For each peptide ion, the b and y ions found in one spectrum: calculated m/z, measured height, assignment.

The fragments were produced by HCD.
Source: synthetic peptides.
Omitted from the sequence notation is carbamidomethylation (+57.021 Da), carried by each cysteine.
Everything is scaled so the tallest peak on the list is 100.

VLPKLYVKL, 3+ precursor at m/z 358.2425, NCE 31
132.102/24 y1 | 213.160/35 b2 | 260.197/100 y2 | 359.265/31 y3 |
382.257/18 y6++ | 430.784/94 y7++ | 438.307/5 b4 | 487.326/5 y8++ |
522.329/34 y4 | 635.413/55 y5 | 714.455/7 b6 | 763.508/40 y6 |
860.560/8 y7

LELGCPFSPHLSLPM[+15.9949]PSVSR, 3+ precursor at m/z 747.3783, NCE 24
175.119/1 y1 | 243.134/62 b2 | 356.218/10 b3 | 395.200/14 y7++ |
413.239/4 b4 | 545.304/4 y5 | 569.771/2 b10++ | 573.270/11 b5 |
620.329/2 y11++ | 626.313/2 b11++ | 668.856/14 y12++ | 670.323/1 b6 |
712.372/9 y13++ | 726.371/8 b13++ | 785.906/3 y14++ | 789.392/22 y7 |
834.432/100 y15++ | 902.476/2 y8 | 904.423/1 b8 | 914.448/15 y16++ |
942.958/53 y17++ | 989.508/7 y9 | 999.500/69 y18++ | 1064.022/7 y19++ |
1102.593/2 y10 | 1336.704/2 y12 | 1451.735/2 b13

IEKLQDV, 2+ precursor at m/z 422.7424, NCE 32
118.086/37 y1 | 233.113/22 y2 | 243.134/21 b2 | 361.172/26 y3 |
364.203/5 b6++ | 371.229/42 b3 | 474.256/15 y4 | 484.313/13 b4 |
602.351/67 y5 | 612.372/5 b5 | 727.398/11 b6 | 731.393/100 y6

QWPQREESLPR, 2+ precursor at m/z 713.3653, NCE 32
175.119/73 y1 | 272.172/57 y2 | 315.145/22 b2 | 385.256/12 y3 |
472.288/99 y4 | 556.296/88 y9++ | 601.330/47 y5 | 649.336/36 y10++ |
696.358/100 b5 | 730.373/27 y6 | 825.400/15 b6 | 954.443/58 b7 |
1111.585/19 y9 | 1154.559/49 b9 | 1251.612/12 b10